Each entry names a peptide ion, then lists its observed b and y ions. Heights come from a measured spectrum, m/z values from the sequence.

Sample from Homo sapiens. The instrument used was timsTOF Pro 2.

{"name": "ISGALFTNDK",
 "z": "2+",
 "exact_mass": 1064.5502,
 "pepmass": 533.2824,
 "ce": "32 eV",
 "MZ": [477.23, 624.30, 737.38, 808.42, 865.44, 952.47],
 "height": [62, 62, 51, 73, 40, 100],
 "label": ["y4", "y5", "y6", "y7", "y8", "y9"]}

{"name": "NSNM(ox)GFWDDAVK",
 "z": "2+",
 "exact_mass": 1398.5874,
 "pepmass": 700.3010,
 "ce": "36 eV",
 "MZ": [316.13, 317.22, 432.25, 463.16, 520.18, 547.27, 667.25, 733.35, 853.33, 880.42, 937.44, 968.36, 1083.38, 1084.48, 1198.52, 1285.55],
 "height": [57, 60, 60, 15, 22, 64, 34, 97, 33, 37, 100, 39, 46, 46, 42, 36],
 "label": ["b3", "y3", "y4", "b4", "b5", "y5", "b6", "y6", "b7", "y7", "y8", "b8", "b9", "y9", "y10", "y11"]}

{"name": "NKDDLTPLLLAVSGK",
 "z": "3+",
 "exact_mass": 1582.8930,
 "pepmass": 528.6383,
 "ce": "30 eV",
 "MZ": [243.15, 344.17, 390.23, 461.27, 473.20, 562.32, 574.36, 586.28, 671.38, 687.33, 687.44, 784.38, 800.52, 897.47, 897.58, 998.62, 1010.55],
 "height": [85, 49, 41, 96, 49, 30, 80, 35, 35, 77, 100, 39, 30, 57, 23, 52, 36],
 "label": ["b2", "b6²⁺", "y4", "y5", "b4", "b10²⁺", "y6", "b5", "y13²⁺", "b6", "y7", "b7", "y8", "b8", "y9", "y10", "b9"]}

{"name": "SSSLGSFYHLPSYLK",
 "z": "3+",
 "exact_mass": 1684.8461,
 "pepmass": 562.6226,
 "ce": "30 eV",
 "MZ": [260.20, 375.19, 429.25, 584.31, 607.34, 627.83, 656.34, 712.88, 720.43, 756.40, 799.91, 857.49, 1311.67],
 "height": [76, 100, 61, 66, 68, 53, 79, 77, 50, 89, 98, 44, 28],
 "label": ["y2", "b4", "y7²⁺", "y9²⁺", "y5", "y10²⁺", "y11²⁺", "y12²⁺", "y6", "y13²⁺", "y14²⁺", "y7", "y11"]}